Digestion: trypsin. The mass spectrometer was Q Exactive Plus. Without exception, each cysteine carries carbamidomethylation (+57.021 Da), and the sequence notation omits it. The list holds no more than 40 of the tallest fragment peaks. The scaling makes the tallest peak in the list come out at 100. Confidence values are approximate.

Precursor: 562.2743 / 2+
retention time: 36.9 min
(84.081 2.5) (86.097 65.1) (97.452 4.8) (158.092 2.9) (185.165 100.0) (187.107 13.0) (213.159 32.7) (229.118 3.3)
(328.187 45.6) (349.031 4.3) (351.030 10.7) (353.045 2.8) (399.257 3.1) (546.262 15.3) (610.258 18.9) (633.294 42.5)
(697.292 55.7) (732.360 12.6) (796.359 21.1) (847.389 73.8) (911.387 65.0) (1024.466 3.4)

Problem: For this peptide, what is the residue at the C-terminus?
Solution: Arginine (R)

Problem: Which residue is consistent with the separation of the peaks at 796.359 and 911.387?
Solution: A gap of 115.028 fits aspartate (D), residue mass 115.027.

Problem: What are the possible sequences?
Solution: VIDVSGSM(+15.99)SGR, probability 99%

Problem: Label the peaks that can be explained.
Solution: 86.10 (immonium L/I); 158.09 (y(1)-NH3+); 185.17 (a(2)+); 187.11 (internal-VS); 213.16 (b(2)+); 229.12 (internal-ID); 328.19 (b(3)+); 546.26 (y(6)-CH4SO+); 610.26 (y(6)+); 633.29 (y(7)-CH4SO+); 697.29 (y(7)+); 732.36 (y(8)-CH4SO+); 796.36 (y(8)+); 847.39 (y(9)-CH4SO+); 911.39 (y(9)+); 1024.47 (y(10)+)

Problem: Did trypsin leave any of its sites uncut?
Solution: Zero.

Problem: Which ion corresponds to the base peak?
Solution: You are looking at a(2)+ at m/z 185.165, which corresponds to the first 2 residues (VI), charge 1+, minus CO.

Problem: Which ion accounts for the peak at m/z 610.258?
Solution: m/z 610.258 is assigned as y(6)+, that is, the last 6 residues (GSMSGR), charge 1+.